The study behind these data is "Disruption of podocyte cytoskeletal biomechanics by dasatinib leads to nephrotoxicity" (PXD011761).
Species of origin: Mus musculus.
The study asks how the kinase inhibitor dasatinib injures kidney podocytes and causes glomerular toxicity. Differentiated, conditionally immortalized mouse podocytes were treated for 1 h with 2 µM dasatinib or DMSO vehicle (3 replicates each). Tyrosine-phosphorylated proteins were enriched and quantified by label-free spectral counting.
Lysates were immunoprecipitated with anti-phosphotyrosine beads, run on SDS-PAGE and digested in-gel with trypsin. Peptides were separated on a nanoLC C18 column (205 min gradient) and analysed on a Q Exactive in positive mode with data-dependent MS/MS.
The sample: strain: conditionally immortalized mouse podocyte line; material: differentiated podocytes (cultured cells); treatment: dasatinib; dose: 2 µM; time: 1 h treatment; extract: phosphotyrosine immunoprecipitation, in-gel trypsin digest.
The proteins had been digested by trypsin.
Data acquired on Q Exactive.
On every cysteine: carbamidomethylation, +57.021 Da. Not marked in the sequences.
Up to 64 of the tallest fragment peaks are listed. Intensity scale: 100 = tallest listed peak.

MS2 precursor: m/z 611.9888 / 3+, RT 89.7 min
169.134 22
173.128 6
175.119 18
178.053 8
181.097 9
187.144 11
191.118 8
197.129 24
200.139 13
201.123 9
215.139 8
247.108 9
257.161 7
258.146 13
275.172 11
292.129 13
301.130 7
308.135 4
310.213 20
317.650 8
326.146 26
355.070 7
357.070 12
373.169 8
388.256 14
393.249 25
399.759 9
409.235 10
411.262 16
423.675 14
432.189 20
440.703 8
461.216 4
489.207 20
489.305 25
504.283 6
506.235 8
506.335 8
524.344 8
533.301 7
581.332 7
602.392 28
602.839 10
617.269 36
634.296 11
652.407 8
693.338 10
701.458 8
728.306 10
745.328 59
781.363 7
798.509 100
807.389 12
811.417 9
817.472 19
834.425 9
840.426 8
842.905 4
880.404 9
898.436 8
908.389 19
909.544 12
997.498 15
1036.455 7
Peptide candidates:
1) STHYQQYQPVITLQK (99%)
PTMs: none
Chemical formula: C83H128N22O25
Calculated monoisotopic mass: 1832.9421 Da
Error: +1.3 ppm
Taxon: Mus musculus
Measured neutral mass: 1832.945 Da
Stretches of unproven order: S1-H3, Q14-K15
Ions assigned:
798.509,y7
745.328,b6
617.269,b5
602.392,y5
326.146,b3
489.305,y4
197.129,internal-PV
169.134,internal-PV-28
489.207,b4
310.213,internal-PVI
908.389,b7
411.262,internal-PVIT
388.256,y3
258.146,y2-17
292.129,internal-YQ
909.544,y8-17
275.172,y2
187.144,internal-IT-28
728.306,b6-17
399.759,y7^2+
215.139,internal-IT
652.407,internal-PVITLQ
373.169,b6^2+
701.458,y6
524.344,internal-PVITL
257.161,y2-18
301.130,internal-HY
1036.455,b8
461.216,a4
308.135,b3-18